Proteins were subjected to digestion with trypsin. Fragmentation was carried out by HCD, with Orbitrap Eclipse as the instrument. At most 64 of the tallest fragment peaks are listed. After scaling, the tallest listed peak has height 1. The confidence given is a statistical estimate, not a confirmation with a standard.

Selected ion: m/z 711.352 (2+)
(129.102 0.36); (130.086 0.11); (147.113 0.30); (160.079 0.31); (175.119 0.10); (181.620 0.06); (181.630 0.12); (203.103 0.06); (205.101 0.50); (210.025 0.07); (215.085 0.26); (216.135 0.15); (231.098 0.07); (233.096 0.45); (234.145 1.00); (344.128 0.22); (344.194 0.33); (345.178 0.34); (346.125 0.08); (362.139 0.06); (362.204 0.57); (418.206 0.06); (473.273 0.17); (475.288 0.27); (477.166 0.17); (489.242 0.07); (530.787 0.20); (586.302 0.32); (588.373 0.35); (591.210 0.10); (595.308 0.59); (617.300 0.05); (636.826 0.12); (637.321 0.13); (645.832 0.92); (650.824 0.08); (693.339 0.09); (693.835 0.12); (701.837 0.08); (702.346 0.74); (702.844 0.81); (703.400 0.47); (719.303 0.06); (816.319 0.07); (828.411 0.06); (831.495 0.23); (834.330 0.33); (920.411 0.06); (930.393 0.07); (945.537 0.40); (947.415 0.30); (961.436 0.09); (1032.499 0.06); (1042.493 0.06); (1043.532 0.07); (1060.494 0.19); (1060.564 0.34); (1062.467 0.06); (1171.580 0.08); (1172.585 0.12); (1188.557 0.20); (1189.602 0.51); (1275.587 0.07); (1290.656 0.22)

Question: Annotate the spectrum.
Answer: y1-18 (129.102), y1-17 (130.086), y1 (147.113), int TE-28 (203.103), a2 (205.101), b2-18 (215.085), y2-18 (216.135), int TE (231.098), b2 (233.096), y2 (234.145), b3-18 (344.128), y3-18 (344.194), y3-17 (345.178), int TED (346.125), b3 (362.139), y3 (362.204), y8^2 (473.273), y4 (475.288), b4 (477.166), y9^2 (530.787), y10-18^2 (586.302), y5 (588.373), b5 (591.210), y10^2 (595.308), y11-18^2 (636.826), y11-17^2 (637.321), y11^2 (645.832), p-18^2 (702.346), p-17^2 (702.844), y6 (703.400), b6 (719.303), b7-18 (816.319), y7 (831.495), b7 (834.330), b8-17 (930.393), y8 (945.537), b8 (947.415), a9 (1032.499), b9-18 (1042.493), y9-17 (1043.532), b9 (1060.494), y9 (1060.564), y10-17 (1172.585), b10 (1188.557), y10 (1189.602), b11 (1275.587), y11 (1290.656)

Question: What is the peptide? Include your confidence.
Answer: MTEDNKDLIQSK [0.99]

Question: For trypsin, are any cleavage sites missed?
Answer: Missed sites: 1, after K6.

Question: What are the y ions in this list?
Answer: y1, y2, y3, y4, y5, y6, y7, y8, y9, y10 and y11.

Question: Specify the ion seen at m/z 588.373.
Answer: m/z 588.373 corresponds to y5, i.e. the last 5 residues (LIQSK), charge 1+.